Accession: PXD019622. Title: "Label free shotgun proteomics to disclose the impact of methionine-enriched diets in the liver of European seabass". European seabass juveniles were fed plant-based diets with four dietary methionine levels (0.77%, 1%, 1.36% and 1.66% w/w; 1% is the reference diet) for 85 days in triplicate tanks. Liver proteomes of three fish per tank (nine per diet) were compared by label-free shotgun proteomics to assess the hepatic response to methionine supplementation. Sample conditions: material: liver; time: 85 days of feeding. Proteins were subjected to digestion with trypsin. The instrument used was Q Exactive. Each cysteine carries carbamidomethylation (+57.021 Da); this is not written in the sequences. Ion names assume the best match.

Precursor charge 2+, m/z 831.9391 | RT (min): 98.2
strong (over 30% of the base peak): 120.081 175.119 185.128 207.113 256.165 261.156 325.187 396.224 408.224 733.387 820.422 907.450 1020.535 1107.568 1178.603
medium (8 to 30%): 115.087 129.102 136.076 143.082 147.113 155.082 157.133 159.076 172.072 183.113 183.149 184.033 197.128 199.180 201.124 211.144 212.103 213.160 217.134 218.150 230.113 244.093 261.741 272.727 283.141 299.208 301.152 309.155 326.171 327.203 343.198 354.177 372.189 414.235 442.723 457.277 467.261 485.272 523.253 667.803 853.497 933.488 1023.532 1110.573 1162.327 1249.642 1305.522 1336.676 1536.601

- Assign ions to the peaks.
  147.113 -> y1, 261.156 -> y3, 408.224 -> y4, 523.253 -> y5, 733.387 -> y7, 820.422 -> y8, 907.450 -> y9, 1020.535 -> y10, 1107.568 -> y11, 1178.603 -> y12, 1249.642 -> y13, 1336.676 -> y14, 185.128 -> b2, 256.165 -> b3, 327.203 -> b4, 414.235 -> b5, 485.272 -> b6, 129.102 -> y1-H2O, 396.224 -> b5-H2O, 467.261 -> b6-H2O, 157.133 -> a2, 299.208 -> a4, 457.277 -> a6, 115.087 -> int AA-CO, 143.082 -> int AA, 159.076 -> int AS, 183.113 -> int SL-H2O, 183.149 -> int PL-CO, 201.124 -> int SL, 211.144 -> int PL, 212.103 -> int AAS-H2O, 230.113 -> int AAS, 301.152 -> int AAAS, 326.171 -> int PLD, 343.198 -> int AASL, 120.081 -> immonium F

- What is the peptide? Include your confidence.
  LAAASAASLSSPLDFGGK, 99%

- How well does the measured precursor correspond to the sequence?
  We calculate m/z 831.9385, so the error is +0.7 ppm.